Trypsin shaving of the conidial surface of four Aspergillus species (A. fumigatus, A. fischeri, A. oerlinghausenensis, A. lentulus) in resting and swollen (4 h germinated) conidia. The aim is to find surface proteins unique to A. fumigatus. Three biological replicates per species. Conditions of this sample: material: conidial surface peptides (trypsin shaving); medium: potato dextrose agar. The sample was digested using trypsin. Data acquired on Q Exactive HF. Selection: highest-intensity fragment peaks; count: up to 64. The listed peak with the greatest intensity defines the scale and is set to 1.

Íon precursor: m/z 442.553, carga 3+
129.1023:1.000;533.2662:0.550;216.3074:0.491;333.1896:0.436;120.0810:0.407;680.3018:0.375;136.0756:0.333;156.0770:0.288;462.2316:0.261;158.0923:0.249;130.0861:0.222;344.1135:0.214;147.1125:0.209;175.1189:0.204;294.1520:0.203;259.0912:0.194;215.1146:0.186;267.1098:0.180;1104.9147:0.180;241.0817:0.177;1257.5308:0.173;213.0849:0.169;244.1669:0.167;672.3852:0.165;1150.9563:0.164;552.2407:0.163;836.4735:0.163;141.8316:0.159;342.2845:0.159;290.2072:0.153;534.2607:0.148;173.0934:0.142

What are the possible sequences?
GVHEEAGLAETGR - 0.99

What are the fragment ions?
175.1189: y1; 333.1896: y3; 462.2316: y4; 533.2662: y5; 294.1520: b3; 552.2407: b5; 680.3018: b7; 158.0923: y1-NH3; 215.1146: y2-NH3; 129.1023: a2; 241.0817: internal-EE-H2O; 259.0912: internal-EE; 267.1098: internal-HE